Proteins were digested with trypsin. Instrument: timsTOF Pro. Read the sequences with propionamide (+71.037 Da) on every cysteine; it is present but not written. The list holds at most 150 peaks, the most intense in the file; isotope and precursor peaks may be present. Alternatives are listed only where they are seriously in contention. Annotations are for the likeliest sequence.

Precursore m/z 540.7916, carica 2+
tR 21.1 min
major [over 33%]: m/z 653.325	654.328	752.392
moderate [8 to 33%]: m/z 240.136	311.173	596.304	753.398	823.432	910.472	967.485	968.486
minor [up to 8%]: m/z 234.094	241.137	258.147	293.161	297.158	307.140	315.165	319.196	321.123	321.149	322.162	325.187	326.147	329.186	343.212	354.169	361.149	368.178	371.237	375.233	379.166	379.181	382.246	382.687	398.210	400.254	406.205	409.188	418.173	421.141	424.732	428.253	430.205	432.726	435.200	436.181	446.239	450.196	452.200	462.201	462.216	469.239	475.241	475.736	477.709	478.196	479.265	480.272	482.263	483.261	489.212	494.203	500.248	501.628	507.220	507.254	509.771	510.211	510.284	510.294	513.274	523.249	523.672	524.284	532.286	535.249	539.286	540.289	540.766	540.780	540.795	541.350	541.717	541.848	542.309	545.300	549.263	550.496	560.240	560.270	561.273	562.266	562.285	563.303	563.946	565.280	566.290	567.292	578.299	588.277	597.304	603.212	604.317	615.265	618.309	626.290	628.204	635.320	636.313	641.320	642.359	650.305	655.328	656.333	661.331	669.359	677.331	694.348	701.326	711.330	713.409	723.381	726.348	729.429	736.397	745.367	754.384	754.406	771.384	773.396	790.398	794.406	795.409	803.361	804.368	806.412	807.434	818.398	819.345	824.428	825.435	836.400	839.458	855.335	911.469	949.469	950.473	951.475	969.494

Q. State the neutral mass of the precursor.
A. 1079.569 Da; that is (m/z − 1.00728) times 2.

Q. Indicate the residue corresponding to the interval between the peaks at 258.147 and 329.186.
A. The peaks are 71.039 apart, matching alanine (A) with residue mass 71.037.

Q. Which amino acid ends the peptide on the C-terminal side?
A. It is lysine (K).

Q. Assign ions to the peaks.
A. 319.196: y3 +TAK, 482.263: y4 +Y, 596.304: y6 +GG, 653.325: y7 +G, 752.392: y8 +V, 823.432: y9 +A, 910.472: y10 +S, 967.485: y11 +G, 258.147: b3 +LGS, 329.186: b4 +A, 428.253: b5 +V, 578.299: y6-H2O, 635.320: y7-H2O, 806.412: y9-NH3, 949.469: y11-H2O, 475.241: y11-H2O^2+, 475.736: y11-NH3^2+, 240.136: b3-H2O, 311.173: b4-H2O, 524.284: b7-H2O, 400.254: a5, 315.165: internal-GSAV, 483.261: y4 M+1, 597.304: y6 M+1, 654.328: y7 M+1, 655.328: y7 M+2, 656.333: y7 M+3, 753.398: y8 M+1, 754.406: y8 M+2, 824.428: y9 M+1, 825.435: y9 M+2, 911.469: y10 M+1, 950.473: y11-H2O M+1, 951.475: y11-H2O M+2, 968.486: y11 M+1, 969.494: y11 M+2

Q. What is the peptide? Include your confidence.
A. LGSAVGGGYTAK (0.99)